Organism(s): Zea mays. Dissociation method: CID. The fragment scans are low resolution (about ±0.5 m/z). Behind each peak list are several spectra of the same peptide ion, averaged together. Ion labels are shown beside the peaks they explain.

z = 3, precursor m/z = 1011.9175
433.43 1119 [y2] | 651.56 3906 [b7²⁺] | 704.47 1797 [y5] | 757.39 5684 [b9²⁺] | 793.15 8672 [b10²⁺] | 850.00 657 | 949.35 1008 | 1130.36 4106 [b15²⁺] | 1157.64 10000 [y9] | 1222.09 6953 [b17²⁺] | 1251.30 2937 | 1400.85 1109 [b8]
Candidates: {"(+229.16)-IK(+229.16)DWSNVVLAYEPVWAIGTGK(+229.16)": "90%"}
Modified residues: a TMT 6/10/11-plex tag on the N-terminus, a TMT 6/10/11-plex tag on K2 and a TMT 6/10/11-plex tag on K21
Intensity explained: 90%
Order not shown by the fragments: I1-V7, Y11-E12, P13-W15, G18-T19, G20-K21